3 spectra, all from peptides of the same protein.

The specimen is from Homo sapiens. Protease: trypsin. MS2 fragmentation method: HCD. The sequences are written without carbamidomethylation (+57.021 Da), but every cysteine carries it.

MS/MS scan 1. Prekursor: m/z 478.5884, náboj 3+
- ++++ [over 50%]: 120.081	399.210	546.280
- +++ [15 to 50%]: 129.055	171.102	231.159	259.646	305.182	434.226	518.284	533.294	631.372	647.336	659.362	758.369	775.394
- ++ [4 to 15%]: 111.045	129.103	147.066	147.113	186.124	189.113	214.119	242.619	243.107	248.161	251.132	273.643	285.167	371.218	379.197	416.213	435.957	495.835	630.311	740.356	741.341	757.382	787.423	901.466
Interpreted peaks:
147.113,y1
248.161,y2
305.182,y3
434.226,y4
533.294,y5
647.336,y6
775.394,y7
285.167,b2
399.210,b3
546.280,b4
273.643,b4++
659.362,b5
787.423,b6
901.466,b7
129.103,y1-H2O
416.213,y4-H2O
630.311,y6-NH3
757.382,y7-H2O
758.369,y7-NH3
379.197,y7-H2O++
371.218,a3
518.284,a4
631.372,a5
186.124,int NV-CO
214.119,int NV
243.107,int QN
120.081,imm F
Sequence: RQNFLQNVEGTK
Estimated probability: 99%

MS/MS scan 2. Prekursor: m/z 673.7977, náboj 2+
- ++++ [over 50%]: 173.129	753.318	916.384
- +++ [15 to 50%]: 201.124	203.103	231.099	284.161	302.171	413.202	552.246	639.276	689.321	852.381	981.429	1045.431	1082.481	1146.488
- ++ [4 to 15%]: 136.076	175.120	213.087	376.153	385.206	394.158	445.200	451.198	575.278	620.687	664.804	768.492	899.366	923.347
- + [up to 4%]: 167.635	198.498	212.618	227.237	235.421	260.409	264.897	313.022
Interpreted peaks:
175.120,y1
451.198,y3
552.246,y4
639.276,y5
753.318,y6
916.384,y7
1045.431,y8
1146.488,y9
201.124,b2
302.171,b3
575.278,y5-CH4SO
689.321,y6-CH4SO
852.381,y7-CH4SO
899.366,y7-NH3
981.429,y8-CH4SO
1082.481,y9-CH4SO
284.161,b3-H2O
413.202,b4-H2O
173.129,a2
664.804,prec-H2O++
203.103,int TE-CO
213.087,int TE-H2O
231.099,int TE
136.076,imm Y
Sequence: SLTEYNSTM(ox)ER
Estimated probability: 99%

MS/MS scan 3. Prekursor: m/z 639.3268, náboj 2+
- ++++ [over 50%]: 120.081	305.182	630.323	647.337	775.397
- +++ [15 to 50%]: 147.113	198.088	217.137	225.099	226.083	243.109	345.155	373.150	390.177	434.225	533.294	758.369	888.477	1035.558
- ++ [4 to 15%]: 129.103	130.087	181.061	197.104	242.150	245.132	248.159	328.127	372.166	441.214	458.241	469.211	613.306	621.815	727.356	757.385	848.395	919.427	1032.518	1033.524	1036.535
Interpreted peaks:
147.113,y1
248.159,y2
305.182,y3
434.225,y4
533.294,y5
647.337,y6
775.397,y7
888.477,y8
1035.558,y9
243.109,b2
390.177,b3
129.103,y1-H2O
130.087,y1-NH3
757.385,y7-H2O
758.369,y7-NH3
225.099,b2-H2O
226.083,b2-NH3
372.166,b3-H2O
373.150,b3-NH3
613.306,b5-H2O
727.356,b6-H2O
630.323,prec-H2O++
242.150,int LQ
120.081,imm F
Sequence: QNFLQNVEGTK
Estimated probability: 99%

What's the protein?
Storkhead-box protein 1 (STOX1, Q6ZVD7).

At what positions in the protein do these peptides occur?
SLTEYNSTMER (778-788), RQNFLQNVEGTK (959-970), QNFLQNVEGTK (960-970).

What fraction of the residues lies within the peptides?
A total of 23 of 989 residues (2%).